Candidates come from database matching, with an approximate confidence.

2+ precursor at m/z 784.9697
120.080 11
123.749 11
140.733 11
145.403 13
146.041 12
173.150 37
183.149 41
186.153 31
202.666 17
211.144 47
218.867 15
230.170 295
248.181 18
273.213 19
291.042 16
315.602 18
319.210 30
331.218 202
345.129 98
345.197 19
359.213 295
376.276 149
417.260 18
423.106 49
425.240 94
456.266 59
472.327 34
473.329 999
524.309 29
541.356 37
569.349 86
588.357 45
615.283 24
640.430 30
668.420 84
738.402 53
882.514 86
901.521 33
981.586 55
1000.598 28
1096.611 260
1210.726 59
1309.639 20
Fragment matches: y1+ +K[+229.1629] = 376.276, y2+ +P = 473.329, y3+ +D = 588.357, y6+ +DVV = 901.521, y7+ +V = 1000.598, y9+ +PL = 1210.726, b1+ +[+229.1629]-E = 359.213, b2+ +P = 456.266, b3+ +L = 569.349, b4+ +V = 668.420, b6+ +DV = 882.514, b7+ +V = 981.586, b8+ +D = 1096.611, a1+ = 331.218, a3+ = 541.356, int PL-CO = 183.149, int PL = 211.144, int PLVD = 425.240, int PLVDV = 524.309, tag ion = 230.170
Assignment: [+229.1629]-EPLVDVVDPK[+229.1629]
Posterior probability: 99%
Calculated monoisotopic mass: 1567.9227 Da | Intensity explained: 83% | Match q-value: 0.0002 | Organism: Canis lupus | Observed mass: 1567.925 Da | Order taken from the database: D5-V6

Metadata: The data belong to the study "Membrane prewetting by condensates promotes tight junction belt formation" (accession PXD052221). The sample was prepared from Canis lupus familiaris. Experimental condition: strain: MDCK-II. enzyme=trypsin. The instrument in this experiment was Orbitrap Fusion Lumos.